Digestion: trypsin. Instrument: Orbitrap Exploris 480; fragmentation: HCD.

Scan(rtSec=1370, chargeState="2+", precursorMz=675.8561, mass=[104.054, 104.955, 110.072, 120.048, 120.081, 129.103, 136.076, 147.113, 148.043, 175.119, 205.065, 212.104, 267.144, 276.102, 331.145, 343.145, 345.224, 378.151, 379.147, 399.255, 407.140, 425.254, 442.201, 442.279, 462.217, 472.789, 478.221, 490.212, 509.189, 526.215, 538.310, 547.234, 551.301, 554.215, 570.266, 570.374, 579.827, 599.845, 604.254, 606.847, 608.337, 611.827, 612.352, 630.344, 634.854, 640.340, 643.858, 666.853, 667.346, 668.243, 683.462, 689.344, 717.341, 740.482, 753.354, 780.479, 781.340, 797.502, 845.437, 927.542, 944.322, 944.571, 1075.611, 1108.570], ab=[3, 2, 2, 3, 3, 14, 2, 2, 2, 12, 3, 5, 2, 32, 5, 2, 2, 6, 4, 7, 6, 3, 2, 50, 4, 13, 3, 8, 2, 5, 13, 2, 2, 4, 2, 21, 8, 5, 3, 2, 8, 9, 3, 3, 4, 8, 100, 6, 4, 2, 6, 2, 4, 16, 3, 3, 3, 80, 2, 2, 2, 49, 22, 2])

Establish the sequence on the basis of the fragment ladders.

The precursor's neutral mass is 1349.698 Da, given m/z 675.8561 and charge 2+.

In the y series, reading runs from the C-terminus and begins at water plus a proton (19.018):
y1 175.119: +156.101 = R
y3 345.224: +170.105 = tentatively A + V, or G + L/I, order unknown
y4 442.279: +97.055 = P
y5 570.374: +128.095 = K
y6 683.462: +113.088 = L/I
y7 740.482: +57.020 = G
y8 797.502: +57.020 = G
y9 944.571: +147.069 = F
y10 1075.611: +131.040 = M
Gap between the last y ion and the whole peptide (MH+): 275.09 = tentatively M(+15.99) + Q, order unknown

Start at 1.007 (a proton) and follow the b series from the N-terminus:
b ion 276.102: +275.095 = tentatively M(+15.99) + Q, order unknown
b ion 407.140: +131.038 = M
b ion 554.215: +147.075 = F
b ion 781.340: +227.125 = tentatively A + R, or L/I + N, or Q + V, order unknown

Result: [gap 275.095]MFGGLKP[gap 170.105]R, incomplete where a mass is shown. Each L may be isoleucine.

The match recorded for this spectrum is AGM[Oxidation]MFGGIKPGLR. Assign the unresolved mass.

275.095 Da is AGM[Oxidation], whose residues add up to 275.094.
170.105 Da is GL, whose residues add up to 170.106.
The peptide's calculated mass is 1349.695 Da.

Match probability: 0.99
Ions assigned: 175.119 (y(1)); 345.224 (y(3)); 442.279 (y(4)); 570.374 (y(5)); 683.462 (y(6)); 740.482 (y(7)); 797.502 (y(8)); 399.255 (y(8)^2); 944.571 (y(9)); 472.789 (y(9)^2); 1075.611 (y(10)); 538.310 (y(10)^2); 611.827 (y(11)^2); 640.340 (y(12)^2); 276.102 (b(3)); 407.140 (b(4)); 554.215 (b(5)); 781.340 (b(8)); 425.254 (y(4)-NH3); 780.479 (y(8)-NH3); 927.542 (y(9)-NH3); 579.827 (y(11)-CH4SO^2); 608.337 (y(12)-CH4SO^2); 212.104 (b(3)-CH4SO); 343.145 (b(4)-CH4SO); 490.212 (b(5)-CH4SO); 547.234 (b(6)-CH4SO); 604.254 (b(7)-CH4SO); 717.341 (b(8)-CH4SO); 845.437 (b(9)-CH4SO); 379.147 (a(4)); 526.215 (a(5)); 643.858 (prec-CH4SO^2); 666.853 (prec-H2O^2); 667.346 (prec-NH3^2); 205.065 (internal-GM[Oxidation]); 104.054 (imm. M); 120.081 (imm. F)